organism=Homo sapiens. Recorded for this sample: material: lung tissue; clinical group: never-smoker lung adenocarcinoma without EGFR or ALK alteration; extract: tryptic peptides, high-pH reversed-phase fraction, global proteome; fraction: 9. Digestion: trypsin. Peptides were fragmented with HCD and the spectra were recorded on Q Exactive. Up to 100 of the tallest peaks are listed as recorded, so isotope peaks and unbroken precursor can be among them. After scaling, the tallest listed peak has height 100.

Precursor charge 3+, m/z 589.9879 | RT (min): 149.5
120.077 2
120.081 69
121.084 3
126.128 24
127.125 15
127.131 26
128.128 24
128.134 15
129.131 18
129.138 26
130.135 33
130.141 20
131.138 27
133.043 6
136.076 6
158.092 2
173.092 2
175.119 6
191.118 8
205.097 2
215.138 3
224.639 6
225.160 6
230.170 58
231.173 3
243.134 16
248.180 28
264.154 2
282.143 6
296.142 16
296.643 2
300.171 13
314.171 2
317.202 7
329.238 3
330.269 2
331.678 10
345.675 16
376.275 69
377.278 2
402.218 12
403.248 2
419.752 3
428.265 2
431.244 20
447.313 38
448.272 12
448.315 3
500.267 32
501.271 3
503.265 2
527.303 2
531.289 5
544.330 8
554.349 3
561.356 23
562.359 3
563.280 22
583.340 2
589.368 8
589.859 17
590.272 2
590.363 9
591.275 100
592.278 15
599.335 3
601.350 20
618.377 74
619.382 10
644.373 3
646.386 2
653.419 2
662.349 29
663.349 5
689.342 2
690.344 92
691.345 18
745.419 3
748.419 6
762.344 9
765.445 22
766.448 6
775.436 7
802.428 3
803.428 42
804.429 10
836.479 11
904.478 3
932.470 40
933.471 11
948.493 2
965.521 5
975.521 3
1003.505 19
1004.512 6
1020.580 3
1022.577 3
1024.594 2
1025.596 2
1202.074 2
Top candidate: (tmt)-SNC(cam)VLEAFGNAK(tmt), very strong
Molecular formula: C71[13C]8H128N18[15N]2O23S; Calculated mass: 1766.9391 Da; Bond coverage: 10 of 11; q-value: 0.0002; From protein: Unconventional myosin-Id (MYO1D, O94832); Protein's organism: Homo sapiens; Measured neutral mass: 1766.942 Da; Order not fixed by the main ion series: C3-V4
Ions assigned: 120.081: imm F, 121.084: imm F isotope, 126.128: tag reporter, 127.125: tag reporter, 127.131: tag reporter, 128.128: tag reporter, 128.134: tag reporter, 129.131: tag reporter, 129.138: tag reporter, 130.135: tag reporter, 130.141: tag reporter, 131.138: tag reporter, 133.043: imm C(cam), 205.097: int FG, 215.138: int LE-CO, 230.170: cleaved tag, 231.173: cleaved tag isotope, 243.134: int LE, 314.171: int LEA, 317.202: b1, 376.275: y1, 377.278: y1 isotope, 403.248: a2, 431.244: b2, 447.313: y2, 448.315: y2 isotope, 531.289: y8-NH3 2+, 544.330: y3-NH3, 561.356: y3, 562.359: y3 isotope, 563.280: a3, 601.350: y4-NH3, 618.377: y4, 619.382: y4 isotope, 662.349: a4, 663.349: a4 isotope, 690.344: b4, 691.345: b4 isotope, 748.419: y5-NH3, 765.445: y5, 766.448: y5 isotope, 775.436: a5, 803.428: b5, 804.429: b5 isotope, 836.479: y6, 904.478: a6, 932.470: b6, 933.471: b6 isotope, 948.493: y7-NH3, 965.521: y7, 1003.505: b7, 1004.512: b7 isotope